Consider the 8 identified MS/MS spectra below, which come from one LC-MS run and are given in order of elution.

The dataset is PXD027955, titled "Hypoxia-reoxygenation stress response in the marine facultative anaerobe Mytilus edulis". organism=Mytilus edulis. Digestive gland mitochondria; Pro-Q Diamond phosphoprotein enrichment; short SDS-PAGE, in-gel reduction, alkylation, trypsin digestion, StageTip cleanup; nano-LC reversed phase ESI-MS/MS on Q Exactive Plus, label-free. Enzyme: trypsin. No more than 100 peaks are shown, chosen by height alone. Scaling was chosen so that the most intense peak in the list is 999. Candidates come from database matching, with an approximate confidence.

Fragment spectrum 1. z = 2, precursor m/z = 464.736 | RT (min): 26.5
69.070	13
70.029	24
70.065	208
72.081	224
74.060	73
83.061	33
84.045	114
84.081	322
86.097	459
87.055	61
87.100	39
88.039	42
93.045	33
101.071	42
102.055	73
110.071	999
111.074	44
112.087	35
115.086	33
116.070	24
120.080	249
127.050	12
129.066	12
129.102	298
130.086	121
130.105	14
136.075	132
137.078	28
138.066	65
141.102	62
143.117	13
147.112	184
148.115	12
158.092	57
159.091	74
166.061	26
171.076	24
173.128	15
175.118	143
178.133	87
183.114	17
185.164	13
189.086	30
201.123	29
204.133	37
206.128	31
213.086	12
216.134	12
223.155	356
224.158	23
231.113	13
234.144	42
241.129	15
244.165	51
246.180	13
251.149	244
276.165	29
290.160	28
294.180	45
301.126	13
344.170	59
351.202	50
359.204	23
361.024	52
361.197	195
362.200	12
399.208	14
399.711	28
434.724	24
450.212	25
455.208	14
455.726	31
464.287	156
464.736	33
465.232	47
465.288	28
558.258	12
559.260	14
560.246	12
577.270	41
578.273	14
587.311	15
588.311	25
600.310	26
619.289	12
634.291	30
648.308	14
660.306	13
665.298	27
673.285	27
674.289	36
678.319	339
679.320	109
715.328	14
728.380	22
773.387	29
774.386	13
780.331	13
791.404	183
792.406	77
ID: HLTSEWR - secure, 98%
Calculated mass: 927.4563 Da; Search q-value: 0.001; Neutral mass: 927.457 Da
Matched peaks:
y1+ 175.118
y2+ 361.197
y4+ 577.270
y5+ 678.319
y6+ 791.404
b2+ 251.149
y1-NH3+ 158.092
y2-NH3+ 344.170
y4-H2O+ 559.260
y4-NH3+ 560.246
y5-H2O+ 660.306
y6-H2O+ 773.387
a2+ 223.155
parent-H2O++ 455.726
parent++ 464.736
int TS-H2O 171.076
int TS 189.086
immonium T 74.060
immonium E-H2O 84.045
immonium L/I 86.097
immonium E 102.055
immonium H 110.071
immonium R-NH3 112.087
immonium W 159.091
immonium L/I isotope 87.100
immonium H isotope 111.074
a2+ isotope 224.158
y2+ isotope 362.200
y4+ isotope 578.273
y5+ isotope 679.320
y6-H2O+ isotope 774.386
y6+ isotope 792.406

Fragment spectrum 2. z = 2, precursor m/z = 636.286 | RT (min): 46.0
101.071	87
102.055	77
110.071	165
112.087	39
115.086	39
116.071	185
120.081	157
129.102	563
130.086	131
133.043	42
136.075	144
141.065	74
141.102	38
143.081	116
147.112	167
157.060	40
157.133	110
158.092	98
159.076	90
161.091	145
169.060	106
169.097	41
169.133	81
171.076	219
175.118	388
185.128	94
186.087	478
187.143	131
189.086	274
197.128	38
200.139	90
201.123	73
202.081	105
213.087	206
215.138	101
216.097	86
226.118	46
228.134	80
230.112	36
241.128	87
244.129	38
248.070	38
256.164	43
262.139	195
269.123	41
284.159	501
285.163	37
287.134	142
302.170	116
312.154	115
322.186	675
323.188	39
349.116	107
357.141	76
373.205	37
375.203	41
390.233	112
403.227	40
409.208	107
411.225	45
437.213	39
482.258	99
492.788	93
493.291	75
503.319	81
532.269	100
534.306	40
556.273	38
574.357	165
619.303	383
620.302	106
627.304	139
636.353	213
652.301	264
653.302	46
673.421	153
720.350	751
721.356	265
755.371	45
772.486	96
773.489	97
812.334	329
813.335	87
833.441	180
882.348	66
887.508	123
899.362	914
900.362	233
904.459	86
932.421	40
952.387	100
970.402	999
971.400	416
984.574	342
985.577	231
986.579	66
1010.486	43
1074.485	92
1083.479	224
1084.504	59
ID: STIASC(+57.02)SQDFR - secure, 99%
Calculated mass: 1270.5612 Da; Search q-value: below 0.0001; Species: Mytilus edulis; Neutral mass: 1270.557 Da
Matched peaks:
y1+ 175.118
y2+ 322.186
y3+ 437.213
y5+ 652.301
y6+ 812.334
y7+ 899.362
y8+ 970.402
y9+ 1083.479
b2+ 189.086
b3+ 302.170
b4+ 373.205
y1-NH3+ 158.092
y8-H2O+ 952.387
b2-H2O+ 171.076
b3-H2O+ 284.159
a2+ 161.091
immonium Q 101.071
immonium R-NH3 112.087
immonium F 120.081
immonium C(cam) 133.043
b3-H2O+ isotope 285.163
y2+ isotope 323.188
y5+ isotope 653.302
y6+ isotope 813.335
y7+ isotope 900.362
y8+ isotope 971.400
Likely interfering peptide: SNM(+15.99)VKPSGDAAITSEVER [z=3] - b2+ 202.081, b3+ 349.116, y3+ 403.227, y4+ 532.269, y5+ 619.303, y6+ 720.350, b11+ 1074.485

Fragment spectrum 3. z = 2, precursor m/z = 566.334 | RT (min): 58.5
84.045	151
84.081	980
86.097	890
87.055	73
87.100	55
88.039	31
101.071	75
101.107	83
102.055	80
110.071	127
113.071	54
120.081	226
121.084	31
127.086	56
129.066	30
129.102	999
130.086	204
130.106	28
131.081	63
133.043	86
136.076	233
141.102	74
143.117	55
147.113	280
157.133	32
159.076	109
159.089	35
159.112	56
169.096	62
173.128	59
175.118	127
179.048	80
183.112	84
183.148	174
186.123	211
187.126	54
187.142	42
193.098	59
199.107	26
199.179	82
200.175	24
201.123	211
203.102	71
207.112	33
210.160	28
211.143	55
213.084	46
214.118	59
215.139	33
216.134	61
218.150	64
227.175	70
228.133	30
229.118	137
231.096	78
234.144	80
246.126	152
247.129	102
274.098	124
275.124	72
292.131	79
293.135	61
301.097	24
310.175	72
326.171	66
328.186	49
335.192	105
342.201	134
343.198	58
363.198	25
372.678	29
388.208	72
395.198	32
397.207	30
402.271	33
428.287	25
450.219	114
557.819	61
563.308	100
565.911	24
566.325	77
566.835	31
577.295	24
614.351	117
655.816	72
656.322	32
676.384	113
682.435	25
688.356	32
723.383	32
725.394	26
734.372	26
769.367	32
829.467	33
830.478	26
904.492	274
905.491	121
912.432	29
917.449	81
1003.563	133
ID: KVDILIDTSK - secure, 99%
Calculated mass: 1130.6547 Da; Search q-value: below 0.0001; Species: Mytilus edulis; Neutral mass: 1130.653 Da
Matched peaks:
y1+ 147.113
y2+ 234.144
y3+ 335.192
y4+ 450.219
y5+ 563.308
y6+ 676.384
y8+ 904.492
y9+ 1003.563
b3+ 343.198
b6+ 682.435
y1-H2O+ 129.102
y1-NH3+ 130.086
y2-H2O+ 216.134
b2-H2O+ 210.160
b2-NH3+ 211.143
b3-NH3+ 326.171
a1+ 101.107
a2+ 200.175
parent-NH3++ 557.819
int VDI 328.186
int DIL 342.201
immonium K-NH3 84.081
immonium L/I 86.097
immonium D 88.039
immonium L/I isotope 87.100
y1-H2O+ isotope 130.106
y8+ isotope 905.491

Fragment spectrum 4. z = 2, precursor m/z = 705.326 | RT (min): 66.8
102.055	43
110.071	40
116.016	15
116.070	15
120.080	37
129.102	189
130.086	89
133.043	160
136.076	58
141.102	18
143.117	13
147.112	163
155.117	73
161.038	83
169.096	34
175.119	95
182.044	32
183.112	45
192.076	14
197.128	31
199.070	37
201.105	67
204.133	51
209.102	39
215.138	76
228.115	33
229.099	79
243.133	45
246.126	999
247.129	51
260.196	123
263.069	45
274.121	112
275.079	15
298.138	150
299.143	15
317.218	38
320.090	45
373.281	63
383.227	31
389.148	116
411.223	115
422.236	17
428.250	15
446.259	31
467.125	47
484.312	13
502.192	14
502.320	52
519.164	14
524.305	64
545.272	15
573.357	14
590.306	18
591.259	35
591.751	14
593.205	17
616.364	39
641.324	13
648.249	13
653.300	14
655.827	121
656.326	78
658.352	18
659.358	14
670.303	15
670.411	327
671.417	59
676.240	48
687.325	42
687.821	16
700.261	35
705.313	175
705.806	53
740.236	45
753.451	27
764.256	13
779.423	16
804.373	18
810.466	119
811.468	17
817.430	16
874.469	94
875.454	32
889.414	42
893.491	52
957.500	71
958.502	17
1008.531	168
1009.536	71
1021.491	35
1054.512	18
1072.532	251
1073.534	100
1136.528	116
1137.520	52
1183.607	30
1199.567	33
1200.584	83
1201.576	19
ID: C(+57.02)IDM(+15.99)GM(+15.99)PAEILK - secure, 99%
Calculated mass: 1408.6400 Da; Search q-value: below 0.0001; Species: Mytilus edulis; Neutral mass: 1408.637 Da
Matched peaks:
y1+ 147.112
y2+ 260.196
y3+ 373.281
y4+ 502.320
y5+ 573.357
y6+ 670.411
y8+ 874.469
y9+ 1021.491
y10+ 1136.528
b2+ 274.121
b3+ 389.148
b5+ 593.205
b6+ 740.236
y1-H2O+ 129.102
y1-NH3+ 130.086
y4-H2O+ 484.312
y7-CH4SO+ 753.451
y8-CH4SO+ 810.466
y9-CH4SO+ 957.500
y10-CH4SO+ 1072.532
b6-CH4SO+ 676.240
a1+ 133.043
a2+ 246.126
int PA-CO 141.102
int PA 169.096
int DM(+15.99) 263.069
int PAE 298.138
int DM(+15.99)G 320.090
int PAEI 411.223
int DM(+15.99)GM(+15.99) 467.125
int PAEIL 524.305
immonium E 102.055
a2+ isotope 247.129
int PAE isotope 299.143
y6+ isotope 671.417
y8-CH4SO+ isotope 811.468
y9-CH4SO+ isotope 958.502
y10-CH4SO+ isotope 1073.534
Likely interfering peptide: LENC(+57.02)NYAVELGK [z=2] - y2+ 204.133, b2+ 243.133, y3+ 317.218, y4+ 446.259, y6+ 616.364, y7+ 779.423

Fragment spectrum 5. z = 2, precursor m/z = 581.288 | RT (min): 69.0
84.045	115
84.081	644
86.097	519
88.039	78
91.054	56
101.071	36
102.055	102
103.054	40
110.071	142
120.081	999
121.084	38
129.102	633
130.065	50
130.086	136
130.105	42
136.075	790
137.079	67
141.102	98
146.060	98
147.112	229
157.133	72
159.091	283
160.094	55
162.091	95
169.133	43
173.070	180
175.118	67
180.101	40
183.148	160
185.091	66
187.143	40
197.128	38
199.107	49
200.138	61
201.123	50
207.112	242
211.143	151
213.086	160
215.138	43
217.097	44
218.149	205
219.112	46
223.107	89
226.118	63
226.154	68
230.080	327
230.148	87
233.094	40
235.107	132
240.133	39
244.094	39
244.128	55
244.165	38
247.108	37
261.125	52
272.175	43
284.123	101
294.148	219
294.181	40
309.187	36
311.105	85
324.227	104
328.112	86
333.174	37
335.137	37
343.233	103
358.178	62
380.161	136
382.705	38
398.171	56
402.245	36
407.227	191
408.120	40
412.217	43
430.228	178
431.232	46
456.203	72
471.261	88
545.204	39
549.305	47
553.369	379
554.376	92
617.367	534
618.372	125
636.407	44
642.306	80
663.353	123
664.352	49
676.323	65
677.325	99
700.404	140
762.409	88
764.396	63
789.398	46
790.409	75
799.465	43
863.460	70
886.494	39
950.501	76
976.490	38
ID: FSYM(+15.99)PIIM(+15.99)K - secure, 99%
Calculated mass: 1160.5610 Da; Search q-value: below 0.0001; Neutral mass: 1160.561 Da
Matched peaks:
y1+ 147.112
y2+ 294.148
y3+ 407.227
y5+ 617.367
y5++ 309.187
y6+ 764.396
y6++ 382.705
b2+ 235.107
b3+ 398.171
b4+ 545.204
y1-H2O+ 129.102
y1-NH3+ 130.086
y2-CH4SO+ 230.148
y3-CH4SO+ 343.233
y5-CH4SO+ 553.369
y6-CH4SO+ 700.404
y8-CH4SO+ 950.501
b2-H2O+ 217.097
b3-H2O+ 380.161
a2+ 207.112
int PII 324.227
int M(+15.99)PI 358.178
int M(+15.99)PII 471.261
immonium K-NH3 84.081
immonium L/I 86.097
immonium F 120.081
immonium Y 136.075
immonium F isotope 121.084
y1-H2O+ isotope 130.105
immonium Y isotope 137.079
y5-CH4SO+ isotope 554.376
y5+ isotope 618.372

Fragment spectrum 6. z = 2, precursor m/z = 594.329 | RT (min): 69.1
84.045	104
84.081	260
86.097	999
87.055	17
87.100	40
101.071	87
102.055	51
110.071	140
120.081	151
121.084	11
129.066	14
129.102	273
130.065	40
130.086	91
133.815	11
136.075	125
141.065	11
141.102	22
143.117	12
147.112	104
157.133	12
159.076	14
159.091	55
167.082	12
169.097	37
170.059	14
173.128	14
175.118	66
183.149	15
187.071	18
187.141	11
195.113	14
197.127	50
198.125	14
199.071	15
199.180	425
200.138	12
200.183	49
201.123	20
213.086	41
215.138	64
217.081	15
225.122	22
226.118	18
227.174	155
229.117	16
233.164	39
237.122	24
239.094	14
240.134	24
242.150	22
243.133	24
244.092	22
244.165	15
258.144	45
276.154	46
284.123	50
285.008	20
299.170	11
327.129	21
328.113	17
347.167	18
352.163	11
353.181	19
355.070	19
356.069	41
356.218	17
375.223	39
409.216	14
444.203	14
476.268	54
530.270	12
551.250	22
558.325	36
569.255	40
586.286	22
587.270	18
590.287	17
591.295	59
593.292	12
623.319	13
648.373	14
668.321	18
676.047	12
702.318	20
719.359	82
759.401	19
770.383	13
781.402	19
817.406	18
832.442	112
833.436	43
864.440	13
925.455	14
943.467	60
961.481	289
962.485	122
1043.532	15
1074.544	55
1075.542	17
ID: IIELQDTVEK - secure, 99%
Calculated mass: 1186.6445 Da; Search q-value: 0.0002; Species: Mytilus edulis; Neutral mass: 1186.643 Da
Matched peaks:
y1+ 147.112
y2+ 276.154
y3+ 375.223
y4+ 476.268
y5+ 591.295
y6+ 719.359
y7+ 832.442
y8+ 961.481
b2+ 227.174
b3+ 356.218
y1-H2O+ 129.102
y1-NH3+ 130.086
y2-H2O+ 258.144
y8-H2O+ 943.467
a2+ 199.180
int TV-CO 173.128
int DT-H2O 199.071
int TV 201.123
int IE-CO 215.138
int DT 217.081
int IE-H2O 225.122
int VE 229.117
int LQ 242.150
int IE 243.133
int QD 244.092
immonium E-H2O 84.045
immonium K-NH3 84.081
immonium L/I 86.097
immonium Q 101.071
immonium E 102.055
immonium L/I isotope 87.100
a2+ isotope 200.183
y8+ isotope 962.485

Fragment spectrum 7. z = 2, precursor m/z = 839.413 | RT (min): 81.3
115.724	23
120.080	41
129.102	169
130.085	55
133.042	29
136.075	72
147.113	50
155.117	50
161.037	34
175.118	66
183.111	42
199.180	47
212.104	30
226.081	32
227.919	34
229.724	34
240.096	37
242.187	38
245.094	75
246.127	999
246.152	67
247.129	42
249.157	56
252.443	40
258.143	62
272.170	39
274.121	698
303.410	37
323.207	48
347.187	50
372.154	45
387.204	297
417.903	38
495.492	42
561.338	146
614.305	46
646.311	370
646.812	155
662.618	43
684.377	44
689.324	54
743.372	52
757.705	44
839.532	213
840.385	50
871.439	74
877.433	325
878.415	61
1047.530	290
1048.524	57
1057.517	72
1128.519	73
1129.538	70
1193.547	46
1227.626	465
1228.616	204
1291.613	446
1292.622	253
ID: C(+57.02)LIPM(+15.99)GITSENVAEK - probable, 90%
Calculated mass: 1676.8113 Da; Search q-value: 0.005; Neutral mass: 1676.811 Da
Matched peaks:
y1+ 147.113
y3+ 347.187
y8+ 877.433
y10+ 1047.530
y12+ 1291.613
y12++ 646.311
b2+ 274.121
b3+ 387.204
y1-H2O+ 129.102
y1-NH3+ 130.085
y2-H2O+ 258.143
y12-CH4SO+ 1227.626
a1+ 133.042
a2+ 246.127
int PM(+15.99) 245.094
a2+ isotope 247.129
y12++ isotope 646.812
y10+ isotope 1048.524
y12+ isotope 1292.622

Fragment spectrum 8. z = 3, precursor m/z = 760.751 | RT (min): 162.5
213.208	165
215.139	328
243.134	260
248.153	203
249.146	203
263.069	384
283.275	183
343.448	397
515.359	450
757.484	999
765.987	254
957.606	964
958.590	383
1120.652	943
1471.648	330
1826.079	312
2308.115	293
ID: EIKETLIDM(+15.99)AYSLIEVGLVK - probable, 90%
Calculated mass: 2279.2334 Da; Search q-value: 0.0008; Species: Mytilus edulis; Neutral mass: 2279.231 Da
Matched peaks:
y5+ 515.359
y7+ 757.484
y9+ 957.606
y10+ 1120.652
b2+ 243.134
a2+ 215.139
int DM(+15.99) 263.069